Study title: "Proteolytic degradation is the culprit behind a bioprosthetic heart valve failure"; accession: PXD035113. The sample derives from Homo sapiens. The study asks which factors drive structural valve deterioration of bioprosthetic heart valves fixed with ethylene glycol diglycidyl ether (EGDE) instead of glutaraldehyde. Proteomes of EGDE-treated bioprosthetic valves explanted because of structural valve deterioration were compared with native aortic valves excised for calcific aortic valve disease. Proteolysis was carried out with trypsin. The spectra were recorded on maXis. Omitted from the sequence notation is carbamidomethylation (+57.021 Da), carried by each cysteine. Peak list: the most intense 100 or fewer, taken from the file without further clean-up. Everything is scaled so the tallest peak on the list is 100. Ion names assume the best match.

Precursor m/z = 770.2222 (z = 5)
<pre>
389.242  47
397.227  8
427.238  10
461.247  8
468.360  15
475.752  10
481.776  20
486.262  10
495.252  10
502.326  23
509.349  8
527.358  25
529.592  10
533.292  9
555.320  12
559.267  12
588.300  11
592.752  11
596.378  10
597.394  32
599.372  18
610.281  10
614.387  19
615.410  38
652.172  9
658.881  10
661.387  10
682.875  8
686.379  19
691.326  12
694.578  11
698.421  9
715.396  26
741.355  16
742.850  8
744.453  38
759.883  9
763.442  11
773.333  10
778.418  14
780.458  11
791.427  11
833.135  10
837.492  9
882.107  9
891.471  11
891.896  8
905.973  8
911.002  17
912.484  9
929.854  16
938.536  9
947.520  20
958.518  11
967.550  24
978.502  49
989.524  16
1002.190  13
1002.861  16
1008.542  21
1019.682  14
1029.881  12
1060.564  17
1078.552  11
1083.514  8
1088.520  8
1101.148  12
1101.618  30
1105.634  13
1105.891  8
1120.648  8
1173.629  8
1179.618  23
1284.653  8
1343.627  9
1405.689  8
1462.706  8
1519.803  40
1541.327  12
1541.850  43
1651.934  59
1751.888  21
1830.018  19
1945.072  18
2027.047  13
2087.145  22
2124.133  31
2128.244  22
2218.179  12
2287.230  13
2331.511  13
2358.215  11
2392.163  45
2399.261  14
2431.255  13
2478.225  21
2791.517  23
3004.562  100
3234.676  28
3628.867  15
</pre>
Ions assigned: 389.242 -> y3 | 502.326 -> y4 | 615.410 -> y5 | 744.453 -> y6 | 1105.634 -> y9 | 911.002 -> y16(2+) | 967.550 -> y17(2+) | 1101.148 -> y20(2+) | 929.854 -> y26(3+) | 1078.552 -> y30(3+) | 527.358 -> b5 | 614.387 -> b6 | 989.524 -> b9 | 1060.564 -> b10 | 2027.047 -> b20 | 2124.133 -> b21 | 2358.215 -> b23 | 1179.618 -> b23(2+) | 3004.562 -> b29 | 1002.190 -> b29(3+) | 597.394 -> y5-18 | 2087.145 -> y19-17 | 509.349 -> b5-18 | 596.378 -> b6-18 | 486.262 -> b9-18(2+)
Leading candidate: AKLTISPDYAYGATGHPGIIPPHATLVFDVELLKLE
Estimated confidence: 0.90
PTMs: none
Calculated mass: 3846.0608 Da
Intensity explained: 34%
Cleavages seen: 15 of 35
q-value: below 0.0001
Observed mass: 3846.075 Da